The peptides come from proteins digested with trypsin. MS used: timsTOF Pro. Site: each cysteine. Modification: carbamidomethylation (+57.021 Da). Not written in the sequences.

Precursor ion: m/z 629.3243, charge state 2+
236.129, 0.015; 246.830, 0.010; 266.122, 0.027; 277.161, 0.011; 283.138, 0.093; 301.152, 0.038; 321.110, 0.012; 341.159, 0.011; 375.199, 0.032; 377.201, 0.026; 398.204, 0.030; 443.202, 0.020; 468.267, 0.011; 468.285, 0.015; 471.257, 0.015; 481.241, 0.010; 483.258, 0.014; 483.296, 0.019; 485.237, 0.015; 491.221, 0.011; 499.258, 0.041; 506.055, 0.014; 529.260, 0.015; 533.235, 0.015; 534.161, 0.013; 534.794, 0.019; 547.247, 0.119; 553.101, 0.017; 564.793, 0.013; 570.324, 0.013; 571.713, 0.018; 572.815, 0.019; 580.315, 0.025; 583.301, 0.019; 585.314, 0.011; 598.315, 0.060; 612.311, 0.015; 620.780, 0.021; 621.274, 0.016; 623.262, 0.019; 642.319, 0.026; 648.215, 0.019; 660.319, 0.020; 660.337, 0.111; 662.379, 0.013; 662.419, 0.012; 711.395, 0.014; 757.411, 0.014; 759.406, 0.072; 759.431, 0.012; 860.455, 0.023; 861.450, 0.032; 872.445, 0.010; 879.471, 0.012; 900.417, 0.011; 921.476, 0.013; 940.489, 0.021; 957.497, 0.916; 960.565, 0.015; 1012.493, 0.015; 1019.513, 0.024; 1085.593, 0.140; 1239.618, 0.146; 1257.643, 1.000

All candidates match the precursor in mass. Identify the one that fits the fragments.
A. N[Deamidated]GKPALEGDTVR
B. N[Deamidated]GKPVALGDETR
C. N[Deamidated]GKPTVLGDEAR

Selected: C, N[Deamidated]GKPTVLGDEAR.

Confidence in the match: strong, 95%
Identified fragments: prec = 1257.643, y9 = 957.497, y10 = 1085.593, y5 = 547.247, y6 = 660.337, b3-H2O = 283.138, y7 = 759.406, b6 = 598.315, b5 = 499.258, b3 = 301.152, y3 = 375.199, b4 = 398.204, y6-H2O = 642.319, b6-H2O = 580.315, y8 = 860.455, y9-NH3 = 940.489, y10-NH3++ = 534.794, a5 = 471.257, internal-PTVLG = 468.285, b10 = 1012.493, b7 = 711.395, a6 = 570.324, b5-H2O = 481.241